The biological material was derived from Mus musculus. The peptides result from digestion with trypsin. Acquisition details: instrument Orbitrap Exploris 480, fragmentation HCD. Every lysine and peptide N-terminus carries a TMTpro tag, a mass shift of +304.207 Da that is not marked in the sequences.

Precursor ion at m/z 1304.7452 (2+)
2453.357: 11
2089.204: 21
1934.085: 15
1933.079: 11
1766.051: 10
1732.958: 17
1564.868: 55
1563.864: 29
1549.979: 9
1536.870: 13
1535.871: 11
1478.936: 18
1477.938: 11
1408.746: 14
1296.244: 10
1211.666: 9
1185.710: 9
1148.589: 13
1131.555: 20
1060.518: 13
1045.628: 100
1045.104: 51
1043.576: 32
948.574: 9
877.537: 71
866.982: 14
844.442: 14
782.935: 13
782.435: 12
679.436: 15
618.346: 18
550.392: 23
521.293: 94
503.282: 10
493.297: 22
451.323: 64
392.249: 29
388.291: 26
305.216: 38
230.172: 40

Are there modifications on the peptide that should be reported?
No modification to report.

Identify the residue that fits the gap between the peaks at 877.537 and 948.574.
Here the gap is 71.037, a match for alanine (A) with its residue mass of 71.037.

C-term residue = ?
Lysine, i.e. K.

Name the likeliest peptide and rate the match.
SEPPESEAKPAPTEVK
Match confidence: 0.99

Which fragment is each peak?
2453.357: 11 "none"
2089.204: 21 "none"
1934.085: 15 "none"
1933.079: 11 "none"
1766.051: 10 "none"
1732.958: 17 "none"
1564.868: 55 "b9 M+1"
1563.864: 29 "b9"
1549.979: 9 "none"
1536.870: 13 "a9 M+1"
1535.871: 11 "a9"
1478.936: 18 "y8 M+1"
1477.938: 11 "y8"
1408.746: 14 "none"
1296.244: 10 "none"
1211.666: 9 "none"
1185.710: 9 "none"
1148.589: 13 "none"
1131.555: 20 "b8"
1060.518: 13 "b7"
1045.628: 100 "y7"
1045.104: 51 "none"
1043.576: 32 "none"
948.574: 9 "y6"
877.537: 71 "y5"
866.982: 14 "none"
844.442: 14 "b5"
782.935: 13 "b9^2 M+1"
782.435: 12 "b9^2"
679.436: 15 "y3"
618.346: 18 "b3"
550.392: 23 "y2"
521.293: 94 "b2"
503.282: 10 "b2-18"
493.297: 22 "a2"
451.323: 64 "y1"
392.249: 29 "b1"
388.291: 26 "none"
305.216: 38 "intact tag"
230.172: 40 "none"

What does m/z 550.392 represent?
The peak at m/z 550.392 belongs to y2, i.e. the last 2 residues (VK), charge 1+.

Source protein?
Neural cell adhesion molecule 1 (Ncam1, P13595), residues 1084 to 1099.

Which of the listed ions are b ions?
b1, b2, b3, b5, b7, b8 and b9.